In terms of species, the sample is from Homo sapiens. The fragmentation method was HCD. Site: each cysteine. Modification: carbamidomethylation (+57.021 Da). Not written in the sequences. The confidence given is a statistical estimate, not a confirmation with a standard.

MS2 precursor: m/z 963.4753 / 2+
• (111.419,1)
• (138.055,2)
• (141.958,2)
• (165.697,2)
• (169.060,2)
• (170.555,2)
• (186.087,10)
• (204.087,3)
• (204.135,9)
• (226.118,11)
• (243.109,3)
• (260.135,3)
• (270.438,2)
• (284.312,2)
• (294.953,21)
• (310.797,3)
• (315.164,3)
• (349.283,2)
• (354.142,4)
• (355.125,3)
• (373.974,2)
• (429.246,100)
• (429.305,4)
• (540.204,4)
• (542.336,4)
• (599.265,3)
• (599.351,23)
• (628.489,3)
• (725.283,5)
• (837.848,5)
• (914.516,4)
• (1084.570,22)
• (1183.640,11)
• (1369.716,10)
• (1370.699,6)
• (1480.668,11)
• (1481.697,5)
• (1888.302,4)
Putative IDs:
  GQGQGEGEVGNNSLGLPQGK (0.90)
Monoisotopic mass: 1924.9239 Da
Matched intensity: 74%
Cleavages seen: 9 of 19
Taxon: Homo sapiens
Residues the ladder does not order: G1-Q2, Q4-E6, G7-E8, G10-L14, P17-Q18, G19-K20
Marked peaks: y2 at 204.135 | y4 at 429.246 | y5 at 542.336 | y6 at 599.351 | y11 at 1084.570 | y12 at 1183.640 | y14 at 1369.716 | b2 at 186.087 | b3 at 243.109 | y3-NH3 at 315.164 | b2-NH3 at 169.060 | b4-NH3 at 354.142 | b6-NH3 at 540.204 | b8-H2O at 725.283 | b16-NH3 at 1480.668 | int. PQ at 226.118